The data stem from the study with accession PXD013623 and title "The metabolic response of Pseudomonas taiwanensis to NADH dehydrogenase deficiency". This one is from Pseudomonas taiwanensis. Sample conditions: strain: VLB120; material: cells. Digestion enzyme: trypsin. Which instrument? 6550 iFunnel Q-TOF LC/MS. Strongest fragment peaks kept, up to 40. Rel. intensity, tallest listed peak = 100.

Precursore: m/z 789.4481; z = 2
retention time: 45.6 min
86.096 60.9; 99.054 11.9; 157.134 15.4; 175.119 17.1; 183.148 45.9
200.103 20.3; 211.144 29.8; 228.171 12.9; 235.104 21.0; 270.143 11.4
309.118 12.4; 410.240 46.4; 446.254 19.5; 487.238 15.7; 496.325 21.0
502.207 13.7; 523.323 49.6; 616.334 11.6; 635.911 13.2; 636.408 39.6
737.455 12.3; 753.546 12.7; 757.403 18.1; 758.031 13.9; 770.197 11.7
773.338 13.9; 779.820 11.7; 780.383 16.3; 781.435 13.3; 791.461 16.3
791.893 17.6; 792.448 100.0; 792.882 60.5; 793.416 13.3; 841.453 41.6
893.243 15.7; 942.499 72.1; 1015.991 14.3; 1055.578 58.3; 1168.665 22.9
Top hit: PLAQLITPQQLAER
Confidence: 0.99
Runners-up: none in contention
Elemental formula: C70H120N20O21; Calculated monoisotopic mass: 1576.8937 Da; Share of listed intensity explained: 49%; Bond coverage: 6 of 13; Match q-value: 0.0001; Stretches of unproven order: P1-L2, A3-Q4, P8-E13
Matched peaks:
86.096 60.9 imm(L/I); 99.054 11.9 ?; 157.134 15.4 ?; 175.119 17.1 y_1; 183.148 45.9 a_2
200.103 20.3 internal-AQ; 211.144 29.8 b_2; 228.171 12.9 ?; 235.104 21.0 ?; 270.143 11.4 ?
309.118 12.4 ?; 410.240 46.4 b_4; 446.254 19.5 ?; 487.238 15.7 ?; 496.325 21.0 ?
502.207 13.7 ?; 523.323 49.6 b_5; 616.334 11.6 ?; 635.911 13.2 ?; 636.408 39.6 b_6
737.455 12.3 b_7; 753.546 12.7 ?; 757.403 18.1 ?; 758.031 13.9 ?; 770.197 11.7 ?
773.338 13.9 ?; 779.820 11.7 ?; 780.383 16.3 ?; 781.435 13.3 ?; 791.461 16.3 ?
791.893 17.6 ?; 792.448 100.0 ?; 792.882 60.5 ?; 793.416 13.3 ?; 841.453 41.6 y_7
893.243 15.7 ?; 942.499 72.1 y_8; 1015.991 14.3 ?; 1055.578 58.3 y_9; 1168.665 22.9 y_10